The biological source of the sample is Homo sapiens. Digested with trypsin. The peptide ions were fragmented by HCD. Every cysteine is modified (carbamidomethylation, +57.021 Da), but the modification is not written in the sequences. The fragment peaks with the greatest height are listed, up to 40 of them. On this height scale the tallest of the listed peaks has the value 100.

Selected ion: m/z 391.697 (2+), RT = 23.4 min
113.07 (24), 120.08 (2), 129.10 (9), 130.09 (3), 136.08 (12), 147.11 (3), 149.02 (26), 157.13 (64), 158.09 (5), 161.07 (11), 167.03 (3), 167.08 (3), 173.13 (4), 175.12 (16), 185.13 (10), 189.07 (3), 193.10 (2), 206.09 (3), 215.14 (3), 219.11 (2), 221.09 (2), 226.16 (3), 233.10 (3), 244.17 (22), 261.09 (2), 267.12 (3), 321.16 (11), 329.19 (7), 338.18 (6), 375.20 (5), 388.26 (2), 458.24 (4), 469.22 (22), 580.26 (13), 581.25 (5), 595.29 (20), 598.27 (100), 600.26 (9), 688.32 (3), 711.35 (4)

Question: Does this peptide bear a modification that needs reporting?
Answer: No, nothing to report.

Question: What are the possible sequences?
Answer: AIEMYR (confidence 0.85); alternatively ALEMYR (confidence 0.15)

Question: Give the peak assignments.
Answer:
- 175.12: y1
- 338.18: y2
- 469.22: y3
- 598.27: y4
- 711.35: y5
- 185.13: b2
- 158.09: y1-NH3
- 321.16: y2-NH3
- 580.26: y4-H2O
- 157.13: a2
- 233.10: int EM-CO
- 261.09: int EM
- 136.08: imm(Y)

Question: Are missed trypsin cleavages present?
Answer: No site was missed.

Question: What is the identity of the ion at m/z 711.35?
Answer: The annotation at m/z 711.35 is y5, which stands for the last 5 residues (IEMYR), charge 1+.

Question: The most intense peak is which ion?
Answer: The signal at m/z 598.27 is annotated y4: the last 4 residues (EMYR), charge 1+.